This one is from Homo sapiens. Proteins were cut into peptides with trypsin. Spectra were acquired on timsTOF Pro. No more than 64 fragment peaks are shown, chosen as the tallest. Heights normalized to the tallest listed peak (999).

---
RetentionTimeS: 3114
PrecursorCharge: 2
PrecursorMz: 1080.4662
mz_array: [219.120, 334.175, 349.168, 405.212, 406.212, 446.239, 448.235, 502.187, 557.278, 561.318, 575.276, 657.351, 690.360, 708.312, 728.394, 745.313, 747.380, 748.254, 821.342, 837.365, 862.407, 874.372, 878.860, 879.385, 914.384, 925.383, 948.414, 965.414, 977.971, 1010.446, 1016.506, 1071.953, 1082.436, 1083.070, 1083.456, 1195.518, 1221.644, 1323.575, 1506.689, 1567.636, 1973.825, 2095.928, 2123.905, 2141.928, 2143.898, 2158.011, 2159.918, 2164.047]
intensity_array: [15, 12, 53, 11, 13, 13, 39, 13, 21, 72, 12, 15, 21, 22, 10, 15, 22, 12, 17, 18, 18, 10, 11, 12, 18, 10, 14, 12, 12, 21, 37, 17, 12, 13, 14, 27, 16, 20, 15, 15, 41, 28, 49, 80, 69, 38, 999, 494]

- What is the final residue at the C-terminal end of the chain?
  Arginine, symbol R.

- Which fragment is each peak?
  349.168 is y(2) +C[Propionamide]R | 448.235 is y(3) +V | 561.318 is y(4) +L | 690.360 is y(5) +E | 747.380 is y(6) +G | 862.407 is y(7) +D | 1195.518 is y(10) +DAM[Oxidation] | 1323.575 is y(11) +Q | 1567.636 is y(13) +DE | 1973.825 is y(17) | 334.175 is b(3) +VSF | 405.212 is b(4) +A | 708.312 is b(7) +STD | 837.365 is b(8) +E | 965.414 is b(9) +Q | 575.276 is b(6)-18 | 1071.953 is precursor-17(2+) | 2159.918 is precursor

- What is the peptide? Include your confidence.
  VSFASTDEQDAM[Oxidation]DGELVC[Propionamide]R
Confidence in the match: 99%

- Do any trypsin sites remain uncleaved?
  No, none.